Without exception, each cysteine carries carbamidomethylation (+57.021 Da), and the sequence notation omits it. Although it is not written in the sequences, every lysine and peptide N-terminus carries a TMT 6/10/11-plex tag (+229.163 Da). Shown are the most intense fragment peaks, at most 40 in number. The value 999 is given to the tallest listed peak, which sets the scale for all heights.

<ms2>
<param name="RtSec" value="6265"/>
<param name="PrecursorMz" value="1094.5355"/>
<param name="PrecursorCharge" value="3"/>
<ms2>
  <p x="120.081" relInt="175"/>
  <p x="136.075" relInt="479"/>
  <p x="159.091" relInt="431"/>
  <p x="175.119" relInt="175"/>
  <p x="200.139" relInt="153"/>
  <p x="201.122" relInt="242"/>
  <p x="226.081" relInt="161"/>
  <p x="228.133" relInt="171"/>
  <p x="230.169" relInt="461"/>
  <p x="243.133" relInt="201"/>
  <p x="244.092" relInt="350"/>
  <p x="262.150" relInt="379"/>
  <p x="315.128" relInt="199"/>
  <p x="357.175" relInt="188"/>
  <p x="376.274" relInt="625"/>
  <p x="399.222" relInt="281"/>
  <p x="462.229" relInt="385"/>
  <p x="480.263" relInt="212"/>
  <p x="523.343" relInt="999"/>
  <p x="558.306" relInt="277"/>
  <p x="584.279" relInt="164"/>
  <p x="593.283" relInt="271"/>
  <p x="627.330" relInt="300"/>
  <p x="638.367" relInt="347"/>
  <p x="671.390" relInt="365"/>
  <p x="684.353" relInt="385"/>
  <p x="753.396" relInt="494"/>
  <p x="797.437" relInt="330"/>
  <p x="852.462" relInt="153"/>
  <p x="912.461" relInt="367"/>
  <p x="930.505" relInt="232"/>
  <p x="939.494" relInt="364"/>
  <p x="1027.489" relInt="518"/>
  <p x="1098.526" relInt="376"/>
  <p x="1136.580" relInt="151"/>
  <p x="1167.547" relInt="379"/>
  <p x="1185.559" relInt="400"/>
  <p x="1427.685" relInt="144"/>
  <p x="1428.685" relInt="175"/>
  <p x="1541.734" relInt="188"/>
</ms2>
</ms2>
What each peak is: y1 = 376.274, y2 = 523.343, y3 = 638.367, y4 = 753.396, y5 = 852.462, y6 = 939.494, y10 = 1428.685, b2 = 480.263, b3 = 627.330, b4 = 684.353, b5 = 797.437, b6 = 912.461, b7 = 1027.489, b8 = 1098.526, b9 = 1185.559, b11 = 1427.685, b12 = 1541.734, y8-CH4SO = 1136.580, b9-H2O = 1167.547, int. NI-CO = 200.139, int. SL = 201.122, int. EN-H2O = 226.081, int. NI = 228.133, int. LE = 243.133, int. EN = 244.092, int. AQD = 315.128, int. LEN = 357.175, imm(F) = 120.081, imm(Y) = 136.075, cleaved tag = 230.169
Top candidate: SYFGLDDASLENIAQDLNM(ox)SVDDFK
Assignment confidence: 0.99
Modifications: oxidation on M19 | Calculated mass: 3280.5851 Da | Precursor mass error: -0.1 ppm | Bond coverage: 17 of 24 | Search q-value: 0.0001 | Source protein: T-cell-specific guanine nucleotide triphosphate-binding protein 1 (Tgtp1, Q62293)

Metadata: The sample material stems from Mus musculus. The sample: material: CD4+ T cell blasts; extract: streptavidin affinity purification; mixed: p110δ-AviTag vs control pull-down, unstimulated vs TCR-stimulated. Digest: trypsin. Fragmentation by HCD; spectra measured on Q Exactive Plus.